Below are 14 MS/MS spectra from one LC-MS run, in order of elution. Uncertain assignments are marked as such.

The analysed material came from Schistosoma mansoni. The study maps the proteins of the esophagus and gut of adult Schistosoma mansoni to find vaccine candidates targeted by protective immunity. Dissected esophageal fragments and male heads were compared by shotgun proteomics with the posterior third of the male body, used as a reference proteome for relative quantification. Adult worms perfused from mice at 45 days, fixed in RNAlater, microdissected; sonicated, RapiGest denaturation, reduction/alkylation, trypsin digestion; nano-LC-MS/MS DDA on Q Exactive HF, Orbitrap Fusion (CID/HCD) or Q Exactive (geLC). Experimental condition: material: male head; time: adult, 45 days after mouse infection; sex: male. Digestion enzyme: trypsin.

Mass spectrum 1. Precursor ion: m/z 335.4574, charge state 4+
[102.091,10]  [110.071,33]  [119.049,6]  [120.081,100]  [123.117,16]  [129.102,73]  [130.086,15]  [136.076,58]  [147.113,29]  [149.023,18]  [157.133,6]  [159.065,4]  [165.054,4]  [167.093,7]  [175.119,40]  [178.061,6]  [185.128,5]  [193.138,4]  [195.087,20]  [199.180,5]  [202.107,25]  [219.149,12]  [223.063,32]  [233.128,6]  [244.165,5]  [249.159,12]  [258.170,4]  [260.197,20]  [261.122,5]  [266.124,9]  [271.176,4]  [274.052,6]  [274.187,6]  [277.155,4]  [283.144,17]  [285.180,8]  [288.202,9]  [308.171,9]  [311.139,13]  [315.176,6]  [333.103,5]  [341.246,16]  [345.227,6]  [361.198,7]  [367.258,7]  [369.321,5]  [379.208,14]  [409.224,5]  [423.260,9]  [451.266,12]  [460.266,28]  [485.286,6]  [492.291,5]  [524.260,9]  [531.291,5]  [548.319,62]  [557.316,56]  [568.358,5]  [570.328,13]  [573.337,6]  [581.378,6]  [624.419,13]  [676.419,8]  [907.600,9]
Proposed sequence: AGHIALVKPYLR as its M+1 isotope
How sure: almost certain
Other possibilities: none
Formula: C63H104N18O14
Annotated peaks: y4+ at 548.319, immonium Y at 136.076, y1+ at 175.119, immonium H at 110.071, b4+ at 379.208, y3+ at 451.266, int. GHI at 308.171, b3+ at 266.124, y2+ at 288.202, y5+ at 676.419, b4-H2O+ at 361.198, y4-NH3+ at 531.291, y2-NH3+ at 271.176

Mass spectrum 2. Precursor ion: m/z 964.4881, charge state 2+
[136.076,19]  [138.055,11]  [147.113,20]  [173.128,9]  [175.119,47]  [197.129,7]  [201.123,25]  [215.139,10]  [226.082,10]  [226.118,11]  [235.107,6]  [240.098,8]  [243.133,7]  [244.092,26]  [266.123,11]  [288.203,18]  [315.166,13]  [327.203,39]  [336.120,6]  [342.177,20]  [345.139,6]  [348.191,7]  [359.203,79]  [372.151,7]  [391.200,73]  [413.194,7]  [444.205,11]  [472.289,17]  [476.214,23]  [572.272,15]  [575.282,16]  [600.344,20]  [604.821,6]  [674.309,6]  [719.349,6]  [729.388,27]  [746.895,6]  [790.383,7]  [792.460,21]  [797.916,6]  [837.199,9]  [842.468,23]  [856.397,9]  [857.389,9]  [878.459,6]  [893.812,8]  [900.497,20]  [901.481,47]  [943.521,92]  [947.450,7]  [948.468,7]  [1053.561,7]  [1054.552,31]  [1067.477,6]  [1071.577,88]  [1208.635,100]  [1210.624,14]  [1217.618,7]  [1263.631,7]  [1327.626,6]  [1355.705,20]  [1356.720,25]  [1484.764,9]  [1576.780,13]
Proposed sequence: VTDQQFHQTIEQIPSR as its M+1 isotope
How sure: almost certain
Other possibilities: none
Formula: C83H131N25O28
Annotated peaks: y10+ at 1208.635, y8+ at 943.521, y9+ at 1071.577, y3+ at 359.203, y1+ at 175.119, y9-NH3+ at 1054.552, y6+ at 729.388, int. DQ at 244.092, b2+ at 201.123, y7+ at 842.468, y11+ at 1355.705, y3-NH3+ at 342.177, y5+ at 600.344, y4+ at 472.289, b5+ at 572.272, int. HQ at 266.123, b4+ at 444.205, int. TI at 215.139, b7+ at 856.397, a2+ at 173.128, y9-H2O+ at 1053.561, int. DQQ at 372.151, int. IE at 243.133, int. QFH at 413.194, int. TI-H2O at 197.129, b11+ at 1327.626, int. TDQ at 345.139, y10++ at 604.821

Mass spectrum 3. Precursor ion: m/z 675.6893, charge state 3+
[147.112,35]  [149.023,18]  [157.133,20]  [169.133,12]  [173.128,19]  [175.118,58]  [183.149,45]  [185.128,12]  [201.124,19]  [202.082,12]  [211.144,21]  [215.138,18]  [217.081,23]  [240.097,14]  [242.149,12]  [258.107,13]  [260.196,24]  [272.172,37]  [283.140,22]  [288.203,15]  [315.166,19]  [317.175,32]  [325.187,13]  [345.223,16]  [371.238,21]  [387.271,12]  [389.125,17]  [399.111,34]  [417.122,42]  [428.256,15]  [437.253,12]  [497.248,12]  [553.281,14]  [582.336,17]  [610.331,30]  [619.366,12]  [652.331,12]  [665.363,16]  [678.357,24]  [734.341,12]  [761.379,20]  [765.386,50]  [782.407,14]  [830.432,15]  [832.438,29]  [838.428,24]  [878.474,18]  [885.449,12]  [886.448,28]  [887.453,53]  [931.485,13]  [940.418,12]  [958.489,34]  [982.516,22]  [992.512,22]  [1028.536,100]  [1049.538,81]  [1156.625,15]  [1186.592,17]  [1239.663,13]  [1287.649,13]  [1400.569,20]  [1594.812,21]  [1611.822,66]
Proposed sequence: LN[Deamidated]GKPLNTHGNLSGFEGLR
How sure: highly likely
Other possibilities: none
Formula: C88H141N27O28
Error: +1.1 ppm
Annotated peaks: y10+ at 1049.538, y15+ at 1611.822, y1+ at 175.118, y7+ at 765.386, y6+ at 678.357, y9+ at 992.512, y15-NH3+ at 1594.812, int. NLS at 315.166, a2+ at 201.124, y8+ at 878.474, y11+ at 1186.592, y3+ at 345.223, y2+ at 288.203, int. PLN at 325.187, y12+ at 1287.649

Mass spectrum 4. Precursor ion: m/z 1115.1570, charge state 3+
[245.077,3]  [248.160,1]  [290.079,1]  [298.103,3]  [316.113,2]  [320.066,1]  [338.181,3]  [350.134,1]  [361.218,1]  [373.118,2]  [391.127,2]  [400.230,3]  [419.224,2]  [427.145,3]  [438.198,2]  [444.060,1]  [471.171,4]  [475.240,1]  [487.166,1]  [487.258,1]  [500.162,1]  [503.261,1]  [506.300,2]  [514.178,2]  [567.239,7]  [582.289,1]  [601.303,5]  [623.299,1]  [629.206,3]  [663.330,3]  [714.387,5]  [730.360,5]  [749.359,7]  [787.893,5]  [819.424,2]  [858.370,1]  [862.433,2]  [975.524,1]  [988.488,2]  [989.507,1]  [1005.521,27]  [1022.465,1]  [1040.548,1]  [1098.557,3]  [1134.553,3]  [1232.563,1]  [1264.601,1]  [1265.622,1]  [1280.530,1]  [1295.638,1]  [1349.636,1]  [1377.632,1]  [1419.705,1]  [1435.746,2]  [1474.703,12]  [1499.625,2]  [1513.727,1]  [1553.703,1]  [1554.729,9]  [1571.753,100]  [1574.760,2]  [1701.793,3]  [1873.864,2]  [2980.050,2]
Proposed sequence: EDAESDFVSVC[Carbamidomethyl]ETATEPPNEEPGHINSPQR as its M+2 isotope
How sure: highly likely
Other possibilities: none
Formula: C138H209N39O56S
Annotated peaks: y14+ at 1571.753, y9+ at 1005.521, y13+ at 1474.703, y14-NH3+ at 1554.729, int. PPNEE at 567.239, y5+ at 601.303, y6+ at 714.387, y3+ at 400.230, y10+ at 1134.553, b3-H2O+ at 298.103, b6-H2O+ at 629.206, b2+ at 245.077, b4-H2O+ at 427.145, int. C[Carbamidomethyl]ET at 391.127, int. EPPN at 438.198, b3+ at 316.113, b5-H2O+ at 514.178, y9-NH3+ at 988.488, int. C[Carbamidomethyl]ET-H2O at 373.118, y4+ at 487.258, y9++ at 503.261, y11-H2O++ at 623.299, int. C[Carbamidomethyl]E at 290.079, int. SDF at 350.134

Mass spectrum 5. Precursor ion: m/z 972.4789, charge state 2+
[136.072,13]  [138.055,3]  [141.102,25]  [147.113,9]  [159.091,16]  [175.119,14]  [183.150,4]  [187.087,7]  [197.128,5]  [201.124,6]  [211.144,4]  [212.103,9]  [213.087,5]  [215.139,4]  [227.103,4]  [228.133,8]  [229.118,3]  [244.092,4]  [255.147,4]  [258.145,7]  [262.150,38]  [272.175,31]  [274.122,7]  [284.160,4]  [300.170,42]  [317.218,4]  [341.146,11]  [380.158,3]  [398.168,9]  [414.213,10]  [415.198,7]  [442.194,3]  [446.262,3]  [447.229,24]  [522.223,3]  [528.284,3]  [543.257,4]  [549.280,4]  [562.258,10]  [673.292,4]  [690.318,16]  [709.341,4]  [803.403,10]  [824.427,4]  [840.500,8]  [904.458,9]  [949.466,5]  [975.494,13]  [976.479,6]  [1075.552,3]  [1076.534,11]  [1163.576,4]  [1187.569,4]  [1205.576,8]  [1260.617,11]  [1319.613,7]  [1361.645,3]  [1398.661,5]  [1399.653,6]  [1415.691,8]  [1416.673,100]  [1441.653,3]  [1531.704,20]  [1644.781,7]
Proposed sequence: IWLDPNETATIQN[Deamidated]ANSR
How sure: about even
Other possibilities: IWLDPNETATIQNAN[Deamidated]SR, about even
These differ only in where the modification sits.
Annotated peaks, assuming the first: y13+ at 1416.673, b2+ at 300.170, y2+ at 262.150, a2+ at 272.175, y4+ at 447.229, y14+ at 1531.704, immonium W at 159.091, y6+ at 690.318, y1+ at 175.119, y9+ at 975.494, y10+ at 1076.534, int. PNE at 341.146, y7+ at 803.403, y5+ at 562.258, int. PN at 212.103, y8+ at 904.458, y11+ at 1205.576, y15+ at 1644.781, int. WLD at 415.198, y12+ at 1319.613, int. LD-CO at 201.124, y13-NH3+ at 1399.653, int. TI-H2O at 197.128, int. DP at 213.087, y13-H2O+ at 1398.661, y6-NH3+ at 673.292, int. TI at 215.139, y11-H2O+ at 1187.569, int. NE at 244.092, int. PNET at 442.194, b4+ at 528.284, int. LD at 229.118

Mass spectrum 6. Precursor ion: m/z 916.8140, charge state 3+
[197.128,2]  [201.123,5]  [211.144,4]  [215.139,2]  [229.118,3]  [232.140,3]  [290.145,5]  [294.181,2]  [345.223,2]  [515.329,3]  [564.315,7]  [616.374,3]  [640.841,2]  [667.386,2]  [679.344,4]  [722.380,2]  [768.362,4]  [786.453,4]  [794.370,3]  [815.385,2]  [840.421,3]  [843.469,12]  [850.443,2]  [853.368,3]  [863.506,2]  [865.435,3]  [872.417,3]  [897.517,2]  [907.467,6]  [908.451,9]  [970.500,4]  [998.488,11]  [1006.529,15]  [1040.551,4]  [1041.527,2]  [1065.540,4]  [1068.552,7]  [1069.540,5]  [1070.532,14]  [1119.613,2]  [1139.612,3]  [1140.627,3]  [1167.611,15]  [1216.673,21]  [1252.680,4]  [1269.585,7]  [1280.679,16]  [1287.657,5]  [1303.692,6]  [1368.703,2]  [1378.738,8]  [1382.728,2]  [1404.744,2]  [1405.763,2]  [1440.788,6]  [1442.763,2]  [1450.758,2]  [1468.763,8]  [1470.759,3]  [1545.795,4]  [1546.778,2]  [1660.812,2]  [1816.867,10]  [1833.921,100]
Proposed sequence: AGGESVSQRPVVITSPIYGSM[Oxidation]TGIIGR
How sure: almost certain
Other possibilities: none
Formula: C118H198N34O39S
Error: -2.7 ppm
Annotated peaks: b13+ at 1280.679, y10-CH4SO+ at 1006.529, b12+ at 1167.611, y10+ at 1070.532, y9-CH4SO+ at 843.469, b15+ at 1468.763, b11+ at 1068.552, y9+ at 907.467, y13-CH4SO+ at 1303.692, b26++ at 1287.657, a11+ at 1040.551, b9+ at 872.417, a12+ at 1139.612, y6+ at 616.374, y5+ at 515.329, y2+ at 232.140, b13++ at 640.841, y3+ at 345.223, b15-H2O+ at 1450.758, y11-CH4SO+ at 1119.613, y14-CH4SO+ at 1404.744, y8+ at 850.443

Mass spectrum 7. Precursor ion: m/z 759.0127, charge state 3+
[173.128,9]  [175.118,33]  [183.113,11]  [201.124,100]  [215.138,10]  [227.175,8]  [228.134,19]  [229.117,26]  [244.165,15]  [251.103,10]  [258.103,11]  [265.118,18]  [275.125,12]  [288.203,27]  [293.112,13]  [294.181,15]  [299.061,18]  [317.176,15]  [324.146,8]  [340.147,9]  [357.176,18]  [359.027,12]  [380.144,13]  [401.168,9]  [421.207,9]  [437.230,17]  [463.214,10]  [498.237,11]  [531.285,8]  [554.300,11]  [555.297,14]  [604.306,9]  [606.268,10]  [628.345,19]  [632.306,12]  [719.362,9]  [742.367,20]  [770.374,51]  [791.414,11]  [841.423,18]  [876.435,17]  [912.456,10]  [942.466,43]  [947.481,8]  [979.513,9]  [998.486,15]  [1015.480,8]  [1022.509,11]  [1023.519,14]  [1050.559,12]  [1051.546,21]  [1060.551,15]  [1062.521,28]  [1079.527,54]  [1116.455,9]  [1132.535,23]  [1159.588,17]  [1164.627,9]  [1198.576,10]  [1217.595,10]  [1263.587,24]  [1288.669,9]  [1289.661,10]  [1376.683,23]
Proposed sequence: YETEHNN[Deamidated]GVAHFLEHMAFK
How sure: about even
Other possibilities: YETEHN[Deamidated]NGVAHFLEHMAFK, less likely
These differ only in where the modification sits.
Annotated peaks, assuming the first: a2+ at 265.118, y2+ at 294.181, b2+ at 293.112, y3++ at 183.113, y8+ at 1022.509, b10+ at 1116.455

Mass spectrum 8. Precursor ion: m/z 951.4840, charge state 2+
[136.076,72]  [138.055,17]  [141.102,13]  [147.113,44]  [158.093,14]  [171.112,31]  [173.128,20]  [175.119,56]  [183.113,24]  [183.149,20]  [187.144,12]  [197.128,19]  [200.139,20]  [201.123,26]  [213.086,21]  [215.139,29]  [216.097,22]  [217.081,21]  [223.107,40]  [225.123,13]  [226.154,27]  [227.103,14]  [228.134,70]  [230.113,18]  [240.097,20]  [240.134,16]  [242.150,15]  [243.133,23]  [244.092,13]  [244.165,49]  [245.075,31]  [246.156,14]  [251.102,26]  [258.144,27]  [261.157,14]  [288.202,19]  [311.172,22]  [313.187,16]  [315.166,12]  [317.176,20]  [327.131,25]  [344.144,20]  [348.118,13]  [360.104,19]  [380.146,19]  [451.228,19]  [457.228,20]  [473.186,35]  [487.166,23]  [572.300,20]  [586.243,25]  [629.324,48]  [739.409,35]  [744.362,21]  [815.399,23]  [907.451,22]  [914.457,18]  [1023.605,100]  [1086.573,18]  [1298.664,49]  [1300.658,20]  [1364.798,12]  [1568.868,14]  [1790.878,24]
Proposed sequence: no reliable match

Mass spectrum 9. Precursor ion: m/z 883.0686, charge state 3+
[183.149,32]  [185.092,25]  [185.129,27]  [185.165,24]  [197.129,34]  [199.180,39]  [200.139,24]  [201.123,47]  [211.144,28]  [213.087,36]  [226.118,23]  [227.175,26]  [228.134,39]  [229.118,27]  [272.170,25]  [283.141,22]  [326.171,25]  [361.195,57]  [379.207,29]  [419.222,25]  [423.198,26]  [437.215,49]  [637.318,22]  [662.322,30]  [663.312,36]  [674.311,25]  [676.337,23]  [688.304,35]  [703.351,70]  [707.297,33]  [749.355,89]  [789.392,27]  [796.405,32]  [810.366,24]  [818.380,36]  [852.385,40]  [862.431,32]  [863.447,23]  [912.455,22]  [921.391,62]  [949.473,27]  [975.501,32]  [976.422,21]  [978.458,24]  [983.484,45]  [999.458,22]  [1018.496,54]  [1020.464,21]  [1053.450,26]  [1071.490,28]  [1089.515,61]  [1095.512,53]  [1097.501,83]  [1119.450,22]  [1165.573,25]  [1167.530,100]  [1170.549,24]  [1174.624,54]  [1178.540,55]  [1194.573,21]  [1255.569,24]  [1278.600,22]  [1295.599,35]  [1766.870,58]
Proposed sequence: HGLEPEFN[Deamidated]GIM[Oxidation]VQC[Carbamidomethyl]SLDYHLDR
How sure: highly likely
Other possibilities: none
Formula: C114H171N31O38S2
Error: -0.1 ppm
Annotated peaks: y5+ at 703.351, y9+ at 1178.540, y8+ at 1018.496, b10+ at 1095.512, b4+ at 437.215, b6+ at 663.312, y6+ at 818.380, y21++ at 1255.569

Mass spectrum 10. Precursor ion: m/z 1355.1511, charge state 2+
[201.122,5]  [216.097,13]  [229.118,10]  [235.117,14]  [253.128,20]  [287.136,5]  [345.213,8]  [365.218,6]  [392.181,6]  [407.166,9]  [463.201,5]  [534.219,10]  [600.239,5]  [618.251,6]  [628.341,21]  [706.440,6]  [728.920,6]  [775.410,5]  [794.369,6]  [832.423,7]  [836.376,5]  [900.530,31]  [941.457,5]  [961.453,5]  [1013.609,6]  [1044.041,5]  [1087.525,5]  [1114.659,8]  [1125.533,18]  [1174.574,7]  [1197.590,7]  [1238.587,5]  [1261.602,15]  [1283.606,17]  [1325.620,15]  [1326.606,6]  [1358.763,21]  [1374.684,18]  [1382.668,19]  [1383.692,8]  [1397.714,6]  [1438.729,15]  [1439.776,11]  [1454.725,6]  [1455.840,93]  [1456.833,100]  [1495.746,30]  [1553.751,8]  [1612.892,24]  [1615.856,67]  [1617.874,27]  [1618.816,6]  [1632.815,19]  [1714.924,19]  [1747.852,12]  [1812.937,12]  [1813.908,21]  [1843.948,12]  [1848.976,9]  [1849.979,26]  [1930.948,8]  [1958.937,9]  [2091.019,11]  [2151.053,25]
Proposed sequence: MAENTAC[Carbamidomethyl]SEVC[Carbamidomethyl]PPFTISGANAVLLR as its M+1 isotope
How sure: highly likely
Other possibilities: none
Formula: C114H186N32O38S3
Annotated peaks: y14+ isotope at 1456.833, y14+ at 1455.840, y15+ at 1615.856, y9+ at 900.530, y13+ at 1358.763, y16+ at 1714.924, int. SGA at 216.097, y17+ at 1843.948, y19+ at 2091.019, y11+ at 1114.659, y10+ at 1013.609, b6+ at 618.251, b6-H2O+ at 600.239, int. NTA at 287.136

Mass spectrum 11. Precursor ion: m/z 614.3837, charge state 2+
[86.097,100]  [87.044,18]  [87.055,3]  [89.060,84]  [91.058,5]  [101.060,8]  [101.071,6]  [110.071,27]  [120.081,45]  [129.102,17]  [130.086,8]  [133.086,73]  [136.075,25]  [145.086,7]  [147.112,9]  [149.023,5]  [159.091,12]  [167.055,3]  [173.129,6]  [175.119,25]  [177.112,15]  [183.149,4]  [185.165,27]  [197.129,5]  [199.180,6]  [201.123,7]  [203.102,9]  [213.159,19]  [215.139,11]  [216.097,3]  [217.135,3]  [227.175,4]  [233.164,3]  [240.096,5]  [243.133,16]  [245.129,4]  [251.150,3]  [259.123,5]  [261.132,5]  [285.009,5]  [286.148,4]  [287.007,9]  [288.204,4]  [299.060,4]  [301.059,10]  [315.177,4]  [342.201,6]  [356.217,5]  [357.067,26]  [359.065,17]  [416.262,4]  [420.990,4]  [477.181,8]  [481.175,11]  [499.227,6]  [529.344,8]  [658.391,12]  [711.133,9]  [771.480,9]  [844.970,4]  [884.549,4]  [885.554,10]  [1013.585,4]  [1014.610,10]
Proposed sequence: VLELLEILQR as its M+2 isotope
How sure: highly likely
Other possibilities: none
Formula: C56H100N14O16
Annotated peaks: immonium L/I at 86.097, a2+ at 185.165, y1+ at 175.119, b2+ at 213.159, y5+ at 658.391, y7+ isotope at 885.554, y6+ at 771.480, y4+ at 529.344, immonium Q at 101.071, b3+ at 342.201, int. LEL at 356.217, y8+ at 1013.585, y3+ at 416.262, y7+ at 884.549, y2-NH3+ at 286.148

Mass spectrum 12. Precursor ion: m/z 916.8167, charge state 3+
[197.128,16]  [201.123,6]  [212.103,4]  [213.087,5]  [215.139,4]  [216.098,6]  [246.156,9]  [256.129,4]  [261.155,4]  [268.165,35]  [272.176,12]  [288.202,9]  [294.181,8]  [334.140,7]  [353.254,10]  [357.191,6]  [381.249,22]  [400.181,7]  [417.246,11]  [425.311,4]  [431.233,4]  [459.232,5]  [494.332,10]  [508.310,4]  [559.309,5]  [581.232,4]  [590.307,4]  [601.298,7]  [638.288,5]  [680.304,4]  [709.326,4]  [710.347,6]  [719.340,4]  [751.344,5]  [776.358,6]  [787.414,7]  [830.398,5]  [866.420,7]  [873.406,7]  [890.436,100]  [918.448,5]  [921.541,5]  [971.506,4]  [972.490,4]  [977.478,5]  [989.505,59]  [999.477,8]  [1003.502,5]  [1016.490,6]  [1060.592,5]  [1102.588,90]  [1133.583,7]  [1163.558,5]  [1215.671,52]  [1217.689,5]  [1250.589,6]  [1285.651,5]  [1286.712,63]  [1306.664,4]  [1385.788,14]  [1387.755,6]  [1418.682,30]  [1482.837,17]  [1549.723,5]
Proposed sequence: TTNTVLLPSHSGDVASM[Oxidation]VTQALTIFK as its M+1 isotope
How sure: less likely
Other possibilities: none
Annotated peaks: y2+ at 294.181, b11-H2O+ at 1133.583, b4-H2O+ at 400.181, y8+ at 921.541, y4+ at 508.310

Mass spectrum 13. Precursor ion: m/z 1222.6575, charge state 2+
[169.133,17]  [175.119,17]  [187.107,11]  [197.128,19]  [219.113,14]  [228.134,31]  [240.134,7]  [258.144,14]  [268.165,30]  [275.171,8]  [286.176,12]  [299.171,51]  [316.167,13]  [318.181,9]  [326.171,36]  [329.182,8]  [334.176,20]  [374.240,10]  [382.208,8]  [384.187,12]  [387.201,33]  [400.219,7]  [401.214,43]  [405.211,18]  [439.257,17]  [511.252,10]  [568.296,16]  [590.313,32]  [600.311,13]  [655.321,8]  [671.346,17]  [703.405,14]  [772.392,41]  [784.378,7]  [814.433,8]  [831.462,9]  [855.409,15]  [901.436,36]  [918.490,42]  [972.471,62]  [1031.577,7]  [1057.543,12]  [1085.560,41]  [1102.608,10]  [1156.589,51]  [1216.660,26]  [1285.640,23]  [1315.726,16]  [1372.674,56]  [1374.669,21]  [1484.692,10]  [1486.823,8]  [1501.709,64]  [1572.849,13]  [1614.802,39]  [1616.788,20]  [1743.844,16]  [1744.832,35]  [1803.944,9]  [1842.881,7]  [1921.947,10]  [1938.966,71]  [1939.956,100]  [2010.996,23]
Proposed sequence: INALTGATESGLVNAISQISEVQK as its M+1 isotope
How sure: almost certain
Other possibilities: none
Formula: C104H179N29O38
Annotated peaks: b3+ at 299.171, y8+ at 918.490, y5+ at 590.313, b2+ at 228.134, int. ALT-H2O at 268.165, y11+ at 1216.660, y12+ at 1315.726, y2-NH3+ at 258.144, y6+ at 703.405, y15+ at 1572.849, int. ALT at 286.176, y3+ at 374.240, y10+ at 1102.608, y7+ at 831.462, int. ISQ at 329.182, y2+ at 275.171, y7-NH3+ at 814.433, y9+ at 1031.577, int. NALT at 400.219

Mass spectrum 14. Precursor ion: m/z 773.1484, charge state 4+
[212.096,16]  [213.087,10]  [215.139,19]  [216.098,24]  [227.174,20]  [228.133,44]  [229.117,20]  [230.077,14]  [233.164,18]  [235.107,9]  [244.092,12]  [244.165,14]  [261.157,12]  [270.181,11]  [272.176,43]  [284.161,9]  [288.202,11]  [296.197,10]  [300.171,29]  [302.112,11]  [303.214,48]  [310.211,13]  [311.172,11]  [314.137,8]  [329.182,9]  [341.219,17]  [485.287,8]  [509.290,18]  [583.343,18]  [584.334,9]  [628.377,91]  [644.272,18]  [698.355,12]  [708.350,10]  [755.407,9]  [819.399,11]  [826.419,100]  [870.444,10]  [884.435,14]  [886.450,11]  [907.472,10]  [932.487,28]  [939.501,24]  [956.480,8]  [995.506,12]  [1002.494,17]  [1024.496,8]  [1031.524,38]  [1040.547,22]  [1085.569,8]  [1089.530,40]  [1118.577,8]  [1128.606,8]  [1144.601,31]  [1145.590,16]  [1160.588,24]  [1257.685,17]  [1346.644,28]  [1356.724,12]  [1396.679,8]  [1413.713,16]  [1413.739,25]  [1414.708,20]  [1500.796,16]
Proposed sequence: ITNFNSDLADSVVYAHLMEQIVPIDKR as its M+1 isotope
How sure: about even
Other possibilities: ITNFNSDLADSVVYAHLMEQ[Deamidated]IVPIDKR, less likely; ITNFN[Deamidated]SDLADSVVYAHLMEQIVPIDKR, less likely
Annotated peaks, assuming the first: y5+ at 628.377, y2+ at 303.214, b2+ at 215.139, b3-H2O+ at 311.172, b3+ at 329.182